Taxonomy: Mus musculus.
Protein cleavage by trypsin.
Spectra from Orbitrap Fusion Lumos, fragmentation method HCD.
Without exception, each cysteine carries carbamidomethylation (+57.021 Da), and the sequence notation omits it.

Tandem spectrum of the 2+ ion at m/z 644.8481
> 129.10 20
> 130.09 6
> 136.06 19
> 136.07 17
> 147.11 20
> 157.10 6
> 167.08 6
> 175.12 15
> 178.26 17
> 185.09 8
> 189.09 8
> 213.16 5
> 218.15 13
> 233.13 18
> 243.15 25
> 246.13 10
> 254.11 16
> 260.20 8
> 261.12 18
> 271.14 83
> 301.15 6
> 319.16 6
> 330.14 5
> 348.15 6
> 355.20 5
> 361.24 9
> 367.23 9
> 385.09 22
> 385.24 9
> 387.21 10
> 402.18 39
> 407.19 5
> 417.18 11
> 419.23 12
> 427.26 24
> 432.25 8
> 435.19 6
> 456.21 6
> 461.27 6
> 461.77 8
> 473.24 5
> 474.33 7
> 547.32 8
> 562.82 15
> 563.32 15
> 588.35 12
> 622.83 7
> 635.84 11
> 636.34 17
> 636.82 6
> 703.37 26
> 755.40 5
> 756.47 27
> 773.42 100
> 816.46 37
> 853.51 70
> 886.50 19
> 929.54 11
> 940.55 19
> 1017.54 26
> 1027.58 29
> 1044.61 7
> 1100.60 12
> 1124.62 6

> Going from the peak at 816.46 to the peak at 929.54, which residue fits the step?
Spacing 113.08 -> leucine or isoleucine (L/I), residue mass 113.08.

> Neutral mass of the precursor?
(m/z − 1.00728) × 2 = 1287.682 Da.

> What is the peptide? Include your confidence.
STGNLLDDAVKR (firm, 99%)

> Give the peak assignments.
175.12 (y1) | 189.09 (b2) | 456.21 (b5-NH3) | 473.24 (b5) | 588.35 (y5) | 635.84 (precursor-H2O^2) | 636.34 (precursor-NH3^2) | 703.37 (y6) | 816.46 (y7) | 929.54 (y8) | 1100.60 (y10)

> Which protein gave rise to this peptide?
Growth arrest-specific protein 2 (Gas2, P11862), residues 198 to 209.